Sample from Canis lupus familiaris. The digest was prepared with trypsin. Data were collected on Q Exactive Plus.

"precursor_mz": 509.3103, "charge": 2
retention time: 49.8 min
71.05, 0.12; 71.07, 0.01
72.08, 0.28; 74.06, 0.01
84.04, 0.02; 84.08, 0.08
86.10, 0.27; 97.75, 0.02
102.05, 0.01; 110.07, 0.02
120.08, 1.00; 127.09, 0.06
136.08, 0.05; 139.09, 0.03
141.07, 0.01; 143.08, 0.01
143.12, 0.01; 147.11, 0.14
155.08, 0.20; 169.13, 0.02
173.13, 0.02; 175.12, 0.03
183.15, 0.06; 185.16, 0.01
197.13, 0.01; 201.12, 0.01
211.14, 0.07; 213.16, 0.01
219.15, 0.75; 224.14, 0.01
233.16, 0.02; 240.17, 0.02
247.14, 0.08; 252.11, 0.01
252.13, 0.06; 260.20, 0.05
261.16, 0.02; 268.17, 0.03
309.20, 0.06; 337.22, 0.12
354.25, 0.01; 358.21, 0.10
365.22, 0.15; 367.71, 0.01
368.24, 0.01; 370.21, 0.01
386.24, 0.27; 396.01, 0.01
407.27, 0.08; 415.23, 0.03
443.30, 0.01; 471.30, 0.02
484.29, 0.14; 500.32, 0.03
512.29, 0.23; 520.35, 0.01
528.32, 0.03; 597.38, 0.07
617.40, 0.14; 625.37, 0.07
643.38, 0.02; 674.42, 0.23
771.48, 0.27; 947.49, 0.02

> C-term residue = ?
K = lysine.

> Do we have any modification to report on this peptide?
None.

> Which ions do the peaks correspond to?
m/z 147.11: y(1) +K
m/z 260.20: y(2) +L
m/z 407.27: y(3) +F
m/z 520.35: y(4) +L
m/z 617.40: y(5) +P
m/z 309.20: y(5)^2
m/z 674.42: y(6) +G
m/z 771.48: y(7) +P
m/z 386.24: y(7)^2
m/z 247.14: b(2) +FV
m/z 219.15: a(2)
m/z 127.09: int. PG-CO
m/z 155.08: int. PG
m/z 169.13: int. VP-CO
m/z 183.15: int. PL-CO
m/z 197.13: int. VP
m/z 211.14: int. PL
m/z 233.16: int. LF-CO
m/z 252.13: int. PGP
m/z 261.16: int. LF
m/z 268.17: int. GPL
m/z 358.21: int. PLF
m/z 365.22: int. PGPL
m/z 415.23: int. GPLF
m/z 471.30: int. PLFL
m/z 512.29: int. PGPLF
m/z 625.37: int. PGPLFL
m/z 72.08: immonium V
m/z 84.08: immonium K-NH3
m/z 86.10: immonium L/I
m/z 120.08: immonium F

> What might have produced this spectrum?
1) FVPGPLFLK (confidence 0.99)

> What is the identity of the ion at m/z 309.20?
The peak at m/z 309.20 belongs to y(5)^2, i.e. the last 5 residues (PLFLK), charge 2+.

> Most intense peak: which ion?
Ion immonium F is the peak at m/z 120.08: the immonium ion of phenylalanine.